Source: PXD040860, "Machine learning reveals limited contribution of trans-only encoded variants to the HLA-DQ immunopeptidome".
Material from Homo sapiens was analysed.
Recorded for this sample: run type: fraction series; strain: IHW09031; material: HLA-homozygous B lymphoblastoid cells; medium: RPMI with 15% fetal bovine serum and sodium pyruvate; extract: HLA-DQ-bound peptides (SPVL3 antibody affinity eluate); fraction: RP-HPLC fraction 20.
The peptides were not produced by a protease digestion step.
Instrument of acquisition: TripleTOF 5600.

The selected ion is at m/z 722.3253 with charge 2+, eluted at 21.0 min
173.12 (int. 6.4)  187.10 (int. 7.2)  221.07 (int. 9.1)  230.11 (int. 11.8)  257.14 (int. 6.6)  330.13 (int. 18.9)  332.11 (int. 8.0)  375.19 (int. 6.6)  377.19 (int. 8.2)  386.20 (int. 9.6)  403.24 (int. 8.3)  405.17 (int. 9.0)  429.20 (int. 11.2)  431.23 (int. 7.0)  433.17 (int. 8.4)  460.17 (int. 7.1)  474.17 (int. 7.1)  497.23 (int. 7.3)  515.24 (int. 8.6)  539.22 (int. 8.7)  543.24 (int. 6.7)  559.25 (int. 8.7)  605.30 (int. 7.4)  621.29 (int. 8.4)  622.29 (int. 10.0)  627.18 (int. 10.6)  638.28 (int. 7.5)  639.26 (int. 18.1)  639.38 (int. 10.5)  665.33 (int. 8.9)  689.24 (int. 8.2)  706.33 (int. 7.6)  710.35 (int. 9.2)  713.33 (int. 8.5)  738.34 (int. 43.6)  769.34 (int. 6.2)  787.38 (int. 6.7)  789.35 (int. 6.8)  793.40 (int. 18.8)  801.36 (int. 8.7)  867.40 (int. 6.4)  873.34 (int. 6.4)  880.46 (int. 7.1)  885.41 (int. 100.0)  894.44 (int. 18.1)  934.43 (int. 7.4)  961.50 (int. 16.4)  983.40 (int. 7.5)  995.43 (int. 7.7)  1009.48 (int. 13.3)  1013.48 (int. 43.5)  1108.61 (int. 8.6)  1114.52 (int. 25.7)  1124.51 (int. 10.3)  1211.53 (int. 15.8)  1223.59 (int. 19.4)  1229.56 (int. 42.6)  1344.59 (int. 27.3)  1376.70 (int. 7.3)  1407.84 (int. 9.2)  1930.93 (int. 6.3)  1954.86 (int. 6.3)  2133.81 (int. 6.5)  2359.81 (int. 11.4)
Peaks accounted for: y2 at 221.07 | b3 at 330.13 | int(DDT) at 332.11 | int(TQF) at 377.19 | int(DDTQ) at 460.17 | b5 at 559.25 | y5-H2O at 621.29 | y5 at 639.26 | b6 at 706.33 | p-H2O++ at 713.33 | y6 at 738.34 | b7-H2O at 787.38 | y7-H2O at 867.40 | y7 at 885.41 | b8 at 961.50 | y8-H2O at 995.43 | y8 at 1013.48 | y9 at 1114.52 | y10-H2O at 1211.53 | b10 at 1223.59 | y10 at 1229.56 | y11 at 1344.59
Best match: VDDTQFVRFDSD - very strong
Mods: none; Precursor mass error: +3.2 ppm; Bond coverage: 9 of 11; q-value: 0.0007; Neutral mass: 1442.636 Da; Stretches of unproven order: F9-D10, S11-D12